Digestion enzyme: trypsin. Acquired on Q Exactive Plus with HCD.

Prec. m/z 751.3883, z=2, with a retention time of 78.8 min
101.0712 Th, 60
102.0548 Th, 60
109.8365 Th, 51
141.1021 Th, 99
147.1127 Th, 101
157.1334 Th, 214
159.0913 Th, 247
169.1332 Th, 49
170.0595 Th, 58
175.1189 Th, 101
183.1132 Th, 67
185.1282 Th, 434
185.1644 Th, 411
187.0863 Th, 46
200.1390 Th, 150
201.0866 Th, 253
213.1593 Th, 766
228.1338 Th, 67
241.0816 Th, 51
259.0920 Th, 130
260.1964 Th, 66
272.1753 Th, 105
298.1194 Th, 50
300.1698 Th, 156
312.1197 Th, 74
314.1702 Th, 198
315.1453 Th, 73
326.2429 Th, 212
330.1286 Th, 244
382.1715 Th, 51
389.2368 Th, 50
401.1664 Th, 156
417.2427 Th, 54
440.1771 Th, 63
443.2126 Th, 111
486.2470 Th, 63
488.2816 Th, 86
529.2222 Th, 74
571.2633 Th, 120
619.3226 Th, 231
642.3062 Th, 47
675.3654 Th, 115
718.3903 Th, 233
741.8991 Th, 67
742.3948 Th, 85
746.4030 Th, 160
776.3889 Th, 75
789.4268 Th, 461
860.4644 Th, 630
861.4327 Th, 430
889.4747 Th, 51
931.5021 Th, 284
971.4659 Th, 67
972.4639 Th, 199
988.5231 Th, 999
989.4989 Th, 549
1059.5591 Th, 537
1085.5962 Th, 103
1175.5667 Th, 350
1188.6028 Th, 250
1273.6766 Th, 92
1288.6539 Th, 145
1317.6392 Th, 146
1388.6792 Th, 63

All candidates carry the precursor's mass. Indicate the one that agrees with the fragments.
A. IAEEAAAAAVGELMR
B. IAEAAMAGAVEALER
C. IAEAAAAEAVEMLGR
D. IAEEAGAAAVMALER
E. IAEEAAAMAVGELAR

Best fit: D

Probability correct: 99%
Assigned peaks: imm. E 102.05, a2 157.13, y1 175.12, b2 185.13, internal-AE 201.09, internal-EE-H2O 241.08, internal-EE 259.09, internal-AEE-H2O 312.12, b3 314.17, internal-AEE 330.13, internal-AEEA 401.17, y3 417.24, b4 443.21, y10-NH3 2+ 486.25, y4 488.28, y5 619.32, b7 642.31, y6 718.39, y7 789.43, y8 860.46, y9 931.50, y10 988.52, y11 1059.56, y12 1188.60, y13 1317.64, y14 1388.68